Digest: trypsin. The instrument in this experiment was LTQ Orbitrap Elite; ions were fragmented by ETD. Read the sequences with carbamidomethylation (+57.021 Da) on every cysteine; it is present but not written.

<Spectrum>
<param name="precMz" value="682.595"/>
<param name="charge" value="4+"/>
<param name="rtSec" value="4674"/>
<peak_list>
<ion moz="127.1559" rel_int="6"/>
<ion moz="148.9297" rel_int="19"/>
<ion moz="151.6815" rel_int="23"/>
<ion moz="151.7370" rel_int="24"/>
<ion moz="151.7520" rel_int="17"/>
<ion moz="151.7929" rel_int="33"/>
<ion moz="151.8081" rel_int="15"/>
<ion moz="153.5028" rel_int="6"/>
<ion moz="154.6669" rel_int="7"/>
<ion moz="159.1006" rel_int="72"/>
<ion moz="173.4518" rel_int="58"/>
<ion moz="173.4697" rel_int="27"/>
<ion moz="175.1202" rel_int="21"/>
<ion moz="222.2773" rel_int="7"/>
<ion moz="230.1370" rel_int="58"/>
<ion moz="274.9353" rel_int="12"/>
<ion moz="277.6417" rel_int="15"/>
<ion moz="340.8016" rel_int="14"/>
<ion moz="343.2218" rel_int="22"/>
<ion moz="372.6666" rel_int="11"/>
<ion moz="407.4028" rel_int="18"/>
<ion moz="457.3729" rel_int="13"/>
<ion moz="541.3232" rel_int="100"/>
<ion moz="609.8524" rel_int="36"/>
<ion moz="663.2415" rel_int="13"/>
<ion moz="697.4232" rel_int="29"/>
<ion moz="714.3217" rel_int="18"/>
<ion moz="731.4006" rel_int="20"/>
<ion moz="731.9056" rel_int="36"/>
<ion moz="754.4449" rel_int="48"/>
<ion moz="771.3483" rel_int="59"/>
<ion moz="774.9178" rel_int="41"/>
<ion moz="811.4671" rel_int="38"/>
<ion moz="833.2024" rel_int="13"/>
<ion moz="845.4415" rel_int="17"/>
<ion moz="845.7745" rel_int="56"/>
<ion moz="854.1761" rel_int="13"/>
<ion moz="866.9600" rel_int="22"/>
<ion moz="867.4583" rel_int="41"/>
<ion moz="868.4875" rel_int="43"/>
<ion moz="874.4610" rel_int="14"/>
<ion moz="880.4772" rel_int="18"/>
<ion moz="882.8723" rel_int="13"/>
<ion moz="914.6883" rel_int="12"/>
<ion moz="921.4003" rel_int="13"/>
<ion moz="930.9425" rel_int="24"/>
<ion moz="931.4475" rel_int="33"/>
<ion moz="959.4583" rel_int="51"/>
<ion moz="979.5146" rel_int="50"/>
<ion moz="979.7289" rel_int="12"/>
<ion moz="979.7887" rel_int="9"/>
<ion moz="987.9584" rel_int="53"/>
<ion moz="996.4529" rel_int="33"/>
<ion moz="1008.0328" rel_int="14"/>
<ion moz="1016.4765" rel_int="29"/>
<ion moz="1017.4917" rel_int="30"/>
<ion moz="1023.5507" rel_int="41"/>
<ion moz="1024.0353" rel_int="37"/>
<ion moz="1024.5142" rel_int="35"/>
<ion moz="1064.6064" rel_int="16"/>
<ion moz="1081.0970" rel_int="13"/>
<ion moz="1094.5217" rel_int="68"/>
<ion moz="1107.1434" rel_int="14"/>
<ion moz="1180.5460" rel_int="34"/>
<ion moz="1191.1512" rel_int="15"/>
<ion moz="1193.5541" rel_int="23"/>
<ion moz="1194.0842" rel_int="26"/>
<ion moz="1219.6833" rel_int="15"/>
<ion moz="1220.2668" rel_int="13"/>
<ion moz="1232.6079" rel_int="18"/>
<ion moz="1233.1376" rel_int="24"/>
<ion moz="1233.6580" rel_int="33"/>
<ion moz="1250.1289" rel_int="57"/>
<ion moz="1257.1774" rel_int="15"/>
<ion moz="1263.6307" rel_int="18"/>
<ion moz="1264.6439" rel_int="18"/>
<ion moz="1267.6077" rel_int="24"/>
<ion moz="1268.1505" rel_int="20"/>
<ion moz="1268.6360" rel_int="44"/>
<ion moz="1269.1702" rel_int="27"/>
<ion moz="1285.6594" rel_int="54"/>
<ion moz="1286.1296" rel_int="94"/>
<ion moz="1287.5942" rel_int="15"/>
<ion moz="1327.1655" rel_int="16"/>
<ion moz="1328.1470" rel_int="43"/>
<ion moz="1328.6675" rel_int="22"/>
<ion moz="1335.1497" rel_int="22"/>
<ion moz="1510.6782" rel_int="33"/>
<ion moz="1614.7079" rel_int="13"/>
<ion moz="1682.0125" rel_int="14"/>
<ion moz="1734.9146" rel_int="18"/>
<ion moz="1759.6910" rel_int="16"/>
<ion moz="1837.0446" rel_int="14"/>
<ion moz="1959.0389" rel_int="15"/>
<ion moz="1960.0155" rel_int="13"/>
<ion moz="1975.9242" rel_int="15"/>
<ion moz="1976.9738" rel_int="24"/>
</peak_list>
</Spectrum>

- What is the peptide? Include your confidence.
  - SCTPGPPGQPSPSGWRPPGGGRTPLAR 99%

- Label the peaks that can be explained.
  175.1202 is y1 +R | 159.1006 is z1 +R | 230.1370 is z2 +A | 343.2218 is z3 +L | 541.3232 is z5 +TP | 697.4232 is z6 +R | 754.4449 is z7 +G | 811.4671 is z8 +G | 868.4875 is z9 +G | 609.8524 is z12^2+ +RPP | 731.4006 is z14^2+ +GW | 774.9178 is z15^2+ +S | 866.9600 is z17^2+ +SP | 979.5146 is z19^2+ +QP | 1008.0328 is z20^2+ +G | 714.3217 is c7 | 771.3483 is c8 +G | 996.4529 is c10 +QP | 1180.5460 is c12 +SP | 1510.6782 is c15 +SGW | 930.9425 is c18^2+ +RPP | 959.4583 is c19^2+ +G | 987.9584 is c20^2+ +G | 1016.4765 is c21^2+ +G | 1094.5217 is c22^2+ +R | 1250.1289 is c25^2+ +TPL | 1959.0389 is z19+H | 731.9056 is z14^2+ isotope | 867.4583 is z17^2+ isotope | 931.4475 is c18^2+ isotope

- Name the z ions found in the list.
  z1, z2, z3, z5, z6, z7, z8, z9, z12, z14, z15, z17, z19 and z20.

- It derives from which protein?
  Glutamate receptor ionotropic, NMDA 2C (Grin2c, Q01098), residues 939 to 965.